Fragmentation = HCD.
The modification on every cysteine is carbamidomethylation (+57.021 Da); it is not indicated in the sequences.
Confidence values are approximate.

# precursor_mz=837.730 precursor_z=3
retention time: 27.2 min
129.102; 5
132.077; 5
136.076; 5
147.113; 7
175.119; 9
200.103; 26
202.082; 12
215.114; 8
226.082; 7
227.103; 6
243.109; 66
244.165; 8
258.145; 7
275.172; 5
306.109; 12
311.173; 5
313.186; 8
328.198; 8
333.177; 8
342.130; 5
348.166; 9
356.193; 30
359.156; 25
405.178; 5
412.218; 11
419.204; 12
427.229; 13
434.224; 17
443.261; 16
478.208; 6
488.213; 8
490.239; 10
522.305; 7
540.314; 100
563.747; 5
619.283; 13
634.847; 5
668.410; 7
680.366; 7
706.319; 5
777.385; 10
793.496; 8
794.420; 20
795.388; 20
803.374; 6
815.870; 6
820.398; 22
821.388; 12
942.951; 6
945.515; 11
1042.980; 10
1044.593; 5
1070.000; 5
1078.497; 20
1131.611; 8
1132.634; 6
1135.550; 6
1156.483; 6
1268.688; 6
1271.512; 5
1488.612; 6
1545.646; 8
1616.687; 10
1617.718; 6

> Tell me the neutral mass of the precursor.
Mass (neutral) 2510.168 Da, computed as (m/z − 1.00728) × 3.

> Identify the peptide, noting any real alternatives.
[+43.0058]-AQIAAENEEDEHSVNYKPPAQK
Confidence: firm
Not ruled out: none in contention

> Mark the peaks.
[(129.102, "y1-H2O"), (136.076, "Y immonium"), (147.113, "y1"), (200.103, "int(AQ)"), (215.114, "a2"), (226.082, "b2-NH3"), (243.109, "b2"), (258.145, "y2-NH3"), (275.172, "y2"), (313.186, "int(QIA)"), (328.198, "a3"), (356.193, "b3"), (427.229, "b4"), (443.261, "y4"), (540.314, "y5"), (634.847, "y11²⁺"), (668.410, "y6"), (945.515, "y8"), (1042.980, "y18²⁺"), (1044.593, "y9"), (1078.497, "y19²⁺"), (1131.611, "y10")]

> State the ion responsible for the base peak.
You are looking at y5 at m/z 540.314, which corresponds to the last 5 residues (PPAQK), charge 1+.

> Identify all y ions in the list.
y1, y2, y4, y5, y6, y8, y9, y10, y11, y18 and y19.